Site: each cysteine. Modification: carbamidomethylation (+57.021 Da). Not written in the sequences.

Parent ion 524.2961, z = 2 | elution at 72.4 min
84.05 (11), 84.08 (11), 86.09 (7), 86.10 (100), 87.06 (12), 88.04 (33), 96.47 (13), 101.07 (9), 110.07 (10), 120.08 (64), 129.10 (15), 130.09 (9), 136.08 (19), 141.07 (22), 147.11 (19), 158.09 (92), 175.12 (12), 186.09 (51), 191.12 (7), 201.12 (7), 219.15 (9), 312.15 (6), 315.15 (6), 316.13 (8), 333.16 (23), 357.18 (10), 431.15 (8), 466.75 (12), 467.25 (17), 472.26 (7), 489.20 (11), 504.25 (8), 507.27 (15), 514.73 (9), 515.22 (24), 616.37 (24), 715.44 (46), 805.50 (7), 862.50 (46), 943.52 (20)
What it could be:
- NAFVQEVLK	near certain, 99%
PTMs: none; Molecular formula: C48H78N12O14; Intensity explained: 67%; Bonds covered: 4 of 8; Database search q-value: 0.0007; Protein's organism: Pristionchus pacificus; Stretches of unproven order: N1-A2, Q5-L8
Assigned peaks: 84.05 is imm(E-H2O), 84.08 is imm(K-NH3), 86.10 is imm(L/I), 87.06 is a1, 101.07 is imm(Q), 120.08 is imm(F), 129.10 is y1-H2O, 130.09 is y1-NH3, 147.11 is y1, 158.09 is a2, 186.09 is b2, 315.15 is b3-H2O, 316.13 is b3-NH3, 333.16 is b3, 357.18 is int(VQE), 504.25 is int(FVQE), 616.37 is y5, 715.44 is y6, 862.50 is y7

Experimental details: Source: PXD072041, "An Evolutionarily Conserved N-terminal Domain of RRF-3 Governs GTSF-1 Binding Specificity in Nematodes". Species in the dataset: Caenorhabditis briggsae and Pristionchus pacificus. Conditions of this sample: material: whole animals (gravid adults); genotype: wild type; treatment: IgG control (rabbit IgG); time: adult; extract: immunoprecipitation. Enzyme used for proteolysis: trypsin. Recorded with HCD fragmentation (instrument: Q Exactive Plus).